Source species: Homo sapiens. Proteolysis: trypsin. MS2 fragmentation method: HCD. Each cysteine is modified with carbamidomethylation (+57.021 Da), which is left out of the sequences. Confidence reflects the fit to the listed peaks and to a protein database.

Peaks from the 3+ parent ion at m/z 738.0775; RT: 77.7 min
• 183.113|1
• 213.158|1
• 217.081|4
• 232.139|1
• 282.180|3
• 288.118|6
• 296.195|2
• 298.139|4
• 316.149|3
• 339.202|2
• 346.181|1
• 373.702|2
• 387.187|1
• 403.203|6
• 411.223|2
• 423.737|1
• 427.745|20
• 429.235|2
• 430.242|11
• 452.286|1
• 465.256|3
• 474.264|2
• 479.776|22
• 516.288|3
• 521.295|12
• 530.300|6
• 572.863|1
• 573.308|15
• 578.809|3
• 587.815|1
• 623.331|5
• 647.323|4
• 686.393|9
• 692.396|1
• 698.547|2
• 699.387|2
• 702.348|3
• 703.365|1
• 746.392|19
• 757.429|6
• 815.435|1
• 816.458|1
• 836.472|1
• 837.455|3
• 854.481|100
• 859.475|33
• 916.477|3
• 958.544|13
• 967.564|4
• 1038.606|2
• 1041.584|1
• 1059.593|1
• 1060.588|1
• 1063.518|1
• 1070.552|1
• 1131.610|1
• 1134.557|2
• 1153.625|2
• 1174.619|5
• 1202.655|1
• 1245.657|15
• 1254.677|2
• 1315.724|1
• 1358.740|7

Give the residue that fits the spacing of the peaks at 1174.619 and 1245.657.
The residue mass of alanine (A) is 71.037, which matches the gap of 71.038.

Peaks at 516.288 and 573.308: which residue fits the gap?
The peaks are 57.020 apart, matching glycine (G) with residue mass 57.021.

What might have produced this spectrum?
[Carbamyl]-AHPQGLVLVTDAIPALGLGNGR [secure, 99%]

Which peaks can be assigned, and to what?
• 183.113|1 [?]
• 213.158|1 [int. LV]
• 217.081|4 [int. TD]
• 232.139|1 [y2]
• 282.180|3 [int. AIP]
• 288.118|6 [int. TDA]
• 296.195|2 [?]
• 298.139|4 [int. VTD-H2O]
• 316.149|3 [int. VTD]
• 339.202|2 [int. PALG]
• 346.181|1 [y3]
• 373.702|2 [b7++]
• 387.187|1 [int. VTDA]
• 403.203|6 [y4]
• 411.223|2 [?]
• 423.737|1 [?]
• 427.745|20 [y9++]
• 429.235|2 [int. LVTD]
• 430.242|11 [b8++]
• 452.286|1 [int. PALGL]
• 465.256|3 [?]
• 474.264|2 [?]
• 479.776|22 [b9++]
• 516.288|3 [y5]
• 521.295|12 [b10-H2O++]
• 530.300|6 [b10++]
• 572.863|1 [?]
• 573.308|15 [y6]
• 578.809|3 [b11-H2O++]
• 587.815|1 [b11++]
• 623.331|5 [b12++]
• 647.323|4 [b6]
• 686.393|9 [y7]
• 692.396|1 [?]
• 698.547|2 [?]
• 699.387|2 [?]
• 702.348|3 [?]
• 703.365|1 [?]
• 746.392|19 [b7]
• 757.429|6 [y8]
• 815.435|1 [?]
• 816.458|1 [?]
• 836.472|1 [?]
• 837.455|3 [y9-NH3]
• 854.481|100 [y9]
• 859.475|33 [b8]
• 916.477|3 [?]
• 958.544|13 [b9]
• 967.564|4 [y10]
• 1038.606|2 [y11]
• 1041.584|1 [b10-H2O]
• 1059.593|1 [b10]
• 1060.588|1 [b10 13C]
• 1063.518|1 [?]
• 1070.552|1 [?]
• 1131.610|1 [?]
• 1134.557|2 [?]
• 1153.625|2 [y12]
• 1174.619|5 [b11]
• 1202.655|1 [?]
• 1245.657|15 [b12]
• 1254.677|2 [y13]
• 1315.724|1 [?]
• 1358.740|7 [b13]

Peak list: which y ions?
y2, y3, y4, y5, y6, y7, y8, y9, y10, y11, y12 and y13.

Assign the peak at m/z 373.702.
m/z 373.702 is identified as b7++, representing the first 7 residues (AHPQGLV), charge 2+.

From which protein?
N-acetylglucosamine-6-phosphate deacetylase (AMDHD2, Q9Y303), residues 284 to 305.